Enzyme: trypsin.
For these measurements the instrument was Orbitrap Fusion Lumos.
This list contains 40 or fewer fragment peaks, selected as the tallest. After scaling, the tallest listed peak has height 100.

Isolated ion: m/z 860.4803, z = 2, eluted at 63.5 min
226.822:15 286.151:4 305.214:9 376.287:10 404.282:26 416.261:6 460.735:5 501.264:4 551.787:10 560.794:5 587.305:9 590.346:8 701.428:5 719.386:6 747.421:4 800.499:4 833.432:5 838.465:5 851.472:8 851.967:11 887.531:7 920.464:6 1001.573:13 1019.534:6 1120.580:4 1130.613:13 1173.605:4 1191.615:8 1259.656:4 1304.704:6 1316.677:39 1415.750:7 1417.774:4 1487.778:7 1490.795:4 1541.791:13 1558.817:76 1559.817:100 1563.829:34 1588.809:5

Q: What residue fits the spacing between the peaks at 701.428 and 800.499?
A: Delta = 99.071; match: valine (V) (residue mass 99.068).

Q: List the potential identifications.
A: (+304.21)-VGEENSVTAIIQR (confident)

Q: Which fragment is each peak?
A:
- y3+, 416.261
- y6+, 701.428
- y7+, 800.499
- y8+, 887.531
- y9+, 1001.573
- y10+, 1130.613
- y11+, 1259.656
- y12+, 1316.677
- b1+, 404.282
- b3+, 590.346
- b4+, 719.386
- b5+, 833.432
- b6+, 920.464
- b7+, 1019.534
- b8+, 1120.580
- b9+, 1191.615
- b10+, 1304.704
- b11+, 1417.774
- y2-NH3+, 286.151
- b9-H2O+, 1173.605
- a1+, 376.287
- p-H2O++, 851.472
- p-NH3++, 851.967
- tag ion, 305.214

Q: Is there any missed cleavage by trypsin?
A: No missed cleavages.

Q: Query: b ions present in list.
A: b1, b3, b4, b5, b6, b7, b8, b9, b10 and b11.